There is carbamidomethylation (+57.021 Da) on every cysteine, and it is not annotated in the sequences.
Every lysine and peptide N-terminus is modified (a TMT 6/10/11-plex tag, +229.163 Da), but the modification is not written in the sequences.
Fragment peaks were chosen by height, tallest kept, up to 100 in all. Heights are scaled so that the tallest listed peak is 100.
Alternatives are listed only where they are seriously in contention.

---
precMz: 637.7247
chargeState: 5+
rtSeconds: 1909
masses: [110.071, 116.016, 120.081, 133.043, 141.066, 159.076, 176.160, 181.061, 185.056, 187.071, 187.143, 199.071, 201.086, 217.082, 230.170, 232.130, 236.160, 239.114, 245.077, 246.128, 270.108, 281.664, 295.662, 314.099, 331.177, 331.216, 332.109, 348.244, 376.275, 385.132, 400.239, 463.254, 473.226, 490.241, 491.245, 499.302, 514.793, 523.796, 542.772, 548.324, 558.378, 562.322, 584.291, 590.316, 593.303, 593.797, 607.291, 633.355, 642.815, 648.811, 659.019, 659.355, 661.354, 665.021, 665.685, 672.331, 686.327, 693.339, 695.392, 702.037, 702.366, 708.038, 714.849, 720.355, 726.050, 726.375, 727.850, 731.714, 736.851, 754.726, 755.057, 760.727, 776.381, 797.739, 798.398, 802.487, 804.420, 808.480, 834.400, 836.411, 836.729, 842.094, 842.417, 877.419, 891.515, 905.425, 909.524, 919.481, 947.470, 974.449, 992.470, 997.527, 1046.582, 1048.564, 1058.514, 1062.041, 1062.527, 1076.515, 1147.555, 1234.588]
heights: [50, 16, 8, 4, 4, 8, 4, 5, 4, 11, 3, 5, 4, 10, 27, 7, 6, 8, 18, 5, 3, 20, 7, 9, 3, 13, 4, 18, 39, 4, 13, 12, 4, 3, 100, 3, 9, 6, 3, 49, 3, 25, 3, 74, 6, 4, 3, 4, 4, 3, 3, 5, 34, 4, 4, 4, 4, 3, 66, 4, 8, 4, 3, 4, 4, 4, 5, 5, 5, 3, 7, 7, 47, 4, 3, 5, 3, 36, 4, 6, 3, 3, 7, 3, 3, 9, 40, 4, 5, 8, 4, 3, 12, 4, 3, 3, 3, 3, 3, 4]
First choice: TCVADESAENCDKSLHTLFGDK
Confidence: confident
PTMs: only the fixed ones
Chemical formula: C126[13C]12H221N32[15N]3O46S2
Calculated monoisotopic mass: 3183.5785 Da
Precursor mass error: +2.7 ppm
Intensity explained: 73%
Protein: Albumin (ALB, P02768)
Residues: 76-97
Organism: Homo sapiens
Measured neutral mass: 3183.587 Da
Residues whose order the peaks leave open: N10-D12, K13-L15, G20-D21
Peak labels: 491.245 b2, 590.316 b3, 695.392 y4, 110.071 imm. H, 548.324 y3, 776.381 b5, 909.524 y6, 376.275 y1, 808.480 y5, 661.354 b4, 230.170 tag ion, 562.322 a3, 245.077 DE internal, 331.216 b1, 463.254 a2, 1046.582 y7, 187.071 AD internal, 217.082 ES internal, 905.425 b6, 314.099 DES-H2O internal, 514.793 y7-H2O^2, 159.076 SA internal, 120.081 imm. F, 974.449 b7-H2O, 239.114 HT internal, 760.727 y16^3, 523.796 y7^2, 802.487 y10^2, 731.714 y15^3, 199.071 ES-H2O internal, 665.021 y13^3, 708.038 y14^3, 133.043 imm. C(cam), 633.355 a4, 201.086 AE internal, 332.109 DES internal, 141.066 SA-H2O internal, 720.355 CDKS internal, 891.515 y6-H2O, 558.378 KSL internal

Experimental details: The sample was sourced from Homo sapiens. Conditions of this sample: material: vitreous humor. The protease used was trypsin. Spectra from Orbitrap Exploris 480, fragmentation method HCD.